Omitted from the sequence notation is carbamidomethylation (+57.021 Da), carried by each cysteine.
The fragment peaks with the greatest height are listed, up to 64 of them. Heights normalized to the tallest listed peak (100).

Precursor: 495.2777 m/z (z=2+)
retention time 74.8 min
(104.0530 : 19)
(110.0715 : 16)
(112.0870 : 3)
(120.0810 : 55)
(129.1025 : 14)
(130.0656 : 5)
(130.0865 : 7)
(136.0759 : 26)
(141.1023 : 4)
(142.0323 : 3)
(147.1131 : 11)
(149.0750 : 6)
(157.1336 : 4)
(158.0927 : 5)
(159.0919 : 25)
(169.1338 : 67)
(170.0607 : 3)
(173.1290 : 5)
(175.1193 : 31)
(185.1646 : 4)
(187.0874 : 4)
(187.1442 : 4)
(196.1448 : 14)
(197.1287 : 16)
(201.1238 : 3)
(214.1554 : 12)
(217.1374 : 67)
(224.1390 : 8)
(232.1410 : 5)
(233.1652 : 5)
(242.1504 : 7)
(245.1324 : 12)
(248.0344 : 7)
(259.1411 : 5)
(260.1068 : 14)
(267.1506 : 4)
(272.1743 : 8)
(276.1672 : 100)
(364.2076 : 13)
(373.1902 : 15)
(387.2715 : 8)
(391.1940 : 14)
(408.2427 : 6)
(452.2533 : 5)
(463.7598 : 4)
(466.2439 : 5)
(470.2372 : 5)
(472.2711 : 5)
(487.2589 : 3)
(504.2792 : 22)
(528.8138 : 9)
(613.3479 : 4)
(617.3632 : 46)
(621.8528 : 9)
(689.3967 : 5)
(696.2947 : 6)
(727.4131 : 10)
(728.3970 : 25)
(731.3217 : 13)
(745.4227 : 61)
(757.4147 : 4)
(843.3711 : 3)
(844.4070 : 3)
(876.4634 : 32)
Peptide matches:
1) IMQLLDTR (prob. 0.99)
Modified residues: none
Theoretical neutral mass: 988.5376 Da
Mass error: +3.3 ppm
Intensity explained: 54%
Protein: SAM domain-containing protein (A0A8R2G9B1)
Residues: 131-138
Taxon: Bombyx mori
Precursor neutral mass: 988.541 Da
Interpreted peaks:
104.0530: imm(M)
112.0870: imm(R-NH3)
158.0927: y1-NH3
175.1193: y1
214.1554: int QL-CO
217.1374: a2
242.1504: int QL
245.1324: b2
259.1411: y2-NH3
260.1068: int MQ
276.1672: y2
364.2076: y6-H2O(2+)
373.1902: b3
391.1940: y3
504.2792: y4
617.3632: y5
727.4131: y6-H2O
728.3970: y6-NH3
745.4227: y6
876.4634: y7

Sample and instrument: Organism of origin: Bombyx mori. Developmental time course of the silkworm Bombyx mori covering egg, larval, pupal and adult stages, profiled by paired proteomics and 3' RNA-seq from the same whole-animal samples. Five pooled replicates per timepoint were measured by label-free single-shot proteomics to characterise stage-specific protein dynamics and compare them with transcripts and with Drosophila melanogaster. The sample: material: whole animal; time: egg, freshly laid (white); stage: egg. The proteins had been digested by trypsin. The fragmentation method was HCD, and the measurements were made on Orbitrap Exploris 480.